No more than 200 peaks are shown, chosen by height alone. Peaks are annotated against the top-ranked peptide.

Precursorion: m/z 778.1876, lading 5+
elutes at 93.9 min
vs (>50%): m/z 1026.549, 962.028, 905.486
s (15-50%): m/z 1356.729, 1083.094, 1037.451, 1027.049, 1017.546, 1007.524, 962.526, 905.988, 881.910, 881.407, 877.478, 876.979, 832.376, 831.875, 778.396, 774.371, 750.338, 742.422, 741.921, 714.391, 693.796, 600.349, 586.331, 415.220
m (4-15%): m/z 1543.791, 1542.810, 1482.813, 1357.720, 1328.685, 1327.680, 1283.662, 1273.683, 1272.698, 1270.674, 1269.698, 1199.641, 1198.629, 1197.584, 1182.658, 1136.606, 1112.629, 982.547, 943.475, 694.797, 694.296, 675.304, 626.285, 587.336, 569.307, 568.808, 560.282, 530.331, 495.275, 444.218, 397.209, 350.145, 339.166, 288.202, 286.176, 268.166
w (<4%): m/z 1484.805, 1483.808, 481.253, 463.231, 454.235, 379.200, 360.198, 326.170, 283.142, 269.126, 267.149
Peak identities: int PLG (268.166), y2 (288.202), int DPL (326.170), int PHD (350.145), int PLGE (397.209), int IPHD (463.231), y4 (530.331), b12 2+ (693.796), b12 2+ isotope (694.296), b12 2+ 2nd isotope (694.797), y12 2+ (741.921), y12 2+ isotope (742.422), b13 2+ (750.338), b14 2+ (831.875), b14 2+ isotope (832.376), b15 2+ (881.407), b15 2+ isotope (881.910), b9 (1037.451), y9-NH3 (1198.629), y9-NH3 isotope (1199.641), y10 (1272.698), y12 (1482.813), y12 isotope (1483.808), y12 2nd isotope (1484.805)
Possible peptides:
  TRDDSADYIPHDIYVIGTQEDPLGEKEWLELLR | 0.90
Mods: none | Molecular formula: C173H264N44O58 | Theoretical neutral mass: 3885.9061 Da | Error: -1.2 ppm | Matched intensity: 30% | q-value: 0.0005 | From protein: Phosphatidylinositol 3,4,5-trisphosphate 5-phosphatase 1 (Inpp5d, Q9ES52) | Protein positions: 437-469

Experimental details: Organism of origin: Mus musculus. Conditions of this sample: material: nuclear extract; extract: GFP-trap immunoprecipitate. Enzymatic digestion was performed using trypsin. Fragmentation: HCD; instrument: Q Exactive HF-X.